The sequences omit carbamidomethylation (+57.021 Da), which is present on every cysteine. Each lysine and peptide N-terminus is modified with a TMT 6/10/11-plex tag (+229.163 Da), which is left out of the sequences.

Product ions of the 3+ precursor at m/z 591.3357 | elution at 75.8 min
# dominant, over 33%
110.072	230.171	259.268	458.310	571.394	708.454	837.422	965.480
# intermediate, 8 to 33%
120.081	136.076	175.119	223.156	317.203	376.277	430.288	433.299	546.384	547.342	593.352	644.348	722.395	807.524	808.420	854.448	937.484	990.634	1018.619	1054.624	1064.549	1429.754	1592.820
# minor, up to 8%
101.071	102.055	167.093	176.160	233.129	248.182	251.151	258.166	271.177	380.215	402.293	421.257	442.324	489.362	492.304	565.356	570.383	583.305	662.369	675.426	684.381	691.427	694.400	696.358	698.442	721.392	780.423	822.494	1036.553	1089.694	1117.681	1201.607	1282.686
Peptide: SLYEDQVHIGIIR (prob. 0.99)
Calculated mass: 1770.9831 Da | Neutral mass: 1770.985 Da | Order not fixed by the main ion series: G10-I12
Fragment ions: 837.42 = b5+, 708.45 = y6+, 110.07 = Imm-H, 458.31 = y4+, 571.39 = y5+, 965.48 = b6+, 230.17 = intact tag, 593.35 = b3+, 722.40 = b4+, 430.29 = b2+, 1064.55 = b7+, 136.08 = Imm-Y, 175.12 = y1+, 223.16 = int. HI-CO, 937.48 = a6+, 807.52 = y7+, 317.20 = b1+, 271.18 = y2-NH3+, 251.15 = int. HI, 1036.55 = a7+, 101.07 = Imm-Q, 102.06 = Imm-E, 1201.61 = b8+, 694.40 = a4+, 565.36 = a3+, 691.43 = y6-NH3+, 402.29 = a2+, 421.26 = int. HIGI

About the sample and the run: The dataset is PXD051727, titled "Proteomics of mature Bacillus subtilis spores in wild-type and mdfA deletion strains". The sample analysed here came from Bacillus subtilis PY79. Experimental condition: strain: PY79; material: mature spores; extract: high pH reversed-phase peptide fraction; fraction: 3. Proteins were cut into peptides with trypsin. Data acquired on Orbitrap Fusion.